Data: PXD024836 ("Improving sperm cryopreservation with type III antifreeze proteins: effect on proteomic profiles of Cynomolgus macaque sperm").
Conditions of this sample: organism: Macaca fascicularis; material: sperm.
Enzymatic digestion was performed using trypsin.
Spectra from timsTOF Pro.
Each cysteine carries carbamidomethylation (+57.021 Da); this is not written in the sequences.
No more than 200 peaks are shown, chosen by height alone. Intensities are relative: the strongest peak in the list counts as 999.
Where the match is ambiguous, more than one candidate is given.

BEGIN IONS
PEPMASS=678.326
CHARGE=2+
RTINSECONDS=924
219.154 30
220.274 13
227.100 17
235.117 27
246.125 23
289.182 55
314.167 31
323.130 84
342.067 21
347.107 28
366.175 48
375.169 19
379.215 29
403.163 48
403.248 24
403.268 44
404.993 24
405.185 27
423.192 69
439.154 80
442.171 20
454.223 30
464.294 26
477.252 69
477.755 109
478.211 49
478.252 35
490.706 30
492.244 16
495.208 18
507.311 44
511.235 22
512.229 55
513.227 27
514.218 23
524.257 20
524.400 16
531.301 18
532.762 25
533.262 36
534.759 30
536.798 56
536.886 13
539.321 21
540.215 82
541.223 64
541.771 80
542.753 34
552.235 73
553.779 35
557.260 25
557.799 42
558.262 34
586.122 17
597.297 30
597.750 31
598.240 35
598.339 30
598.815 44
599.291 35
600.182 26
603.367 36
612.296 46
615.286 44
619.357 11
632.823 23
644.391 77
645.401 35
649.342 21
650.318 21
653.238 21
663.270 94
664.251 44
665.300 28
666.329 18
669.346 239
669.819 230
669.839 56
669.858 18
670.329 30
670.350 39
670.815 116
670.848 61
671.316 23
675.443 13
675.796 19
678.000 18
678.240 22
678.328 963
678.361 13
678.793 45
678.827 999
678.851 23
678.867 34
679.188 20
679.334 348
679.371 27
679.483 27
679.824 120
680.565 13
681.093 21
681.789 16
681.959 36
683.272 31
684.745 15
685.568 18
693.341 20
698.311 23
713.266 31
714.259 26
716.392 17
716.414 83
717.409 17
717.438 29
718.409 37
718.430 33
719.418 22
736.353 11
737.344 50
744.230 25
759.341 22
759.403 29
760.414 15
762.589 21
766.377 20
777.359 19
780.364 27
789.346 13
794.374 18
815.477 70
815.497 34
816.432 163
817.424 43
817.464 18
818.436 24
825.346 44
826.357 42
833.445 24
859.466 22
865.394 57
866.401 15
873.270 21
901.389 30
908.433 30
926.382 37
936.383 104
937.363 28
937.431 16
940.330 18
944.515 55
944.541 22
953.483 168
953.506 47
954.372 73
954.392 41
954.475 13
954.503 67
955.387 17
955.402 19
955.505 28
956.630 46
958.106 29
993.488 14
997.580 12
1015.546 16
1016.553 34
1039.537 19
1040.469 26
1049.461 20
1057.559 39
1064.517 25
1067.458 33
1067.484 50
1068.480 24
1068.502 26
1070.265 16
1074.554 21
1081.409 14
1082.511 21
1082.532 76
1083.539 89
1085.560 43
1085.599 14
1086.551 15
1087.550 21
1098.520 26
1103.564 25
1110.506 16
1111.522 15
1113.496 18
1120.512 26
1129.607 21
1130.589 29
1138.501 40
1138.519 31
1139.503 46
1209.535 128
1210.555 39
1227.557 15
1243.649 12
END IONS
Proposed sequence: CIEHGDLELAAK (confidence 99%)
Elemental formula: C57H94N16O20S
Monoisotopic mass: 1354.6551 Da
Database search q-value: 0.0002
Termini: one end was not made by the enzyme
Stretches of unproven order: C1-I2
Identified fragments: 289.182: y(3)+, 531.301: y(5)+, 644.391: y(6)+, 759.403: y(7)+, 816.432: y(8)+, 953.506: y(9)+, 477.252: y(9)++, 1082.532: y(10)+, 541.771: y(10)++, 403.163: b(3)+, 540.215: b(4)+, 825.346: b(7)+, 954.392: b(8)+, 1067.484: b(9)+, 1138.519: b(10)+, 1209.535: b(11)+, 1064.517: y(10)-H2O+, 532.762: y(10)-H2O++, 533.262: y(10)-NH3++, 936.383: b(8)-H2O+, 1049.461: b(9)-H2O+, 1120.512: b(10)-H2O+, 246.125: a(2)+, 375.169: a(3)+, 1110.506: a(10)+, 669.819: prec-NH3++, 678.328: prec++, 314.167: int(ELA), 423.192: int(HGDL), 439.154: int(EHGD), 678.827: prec++ 13C, 826.357: b(7)+ 13C, 955.387: b(8)+ 13C, 1068.480: b(9)+ 13C, 1083.539: y(10)+ 13C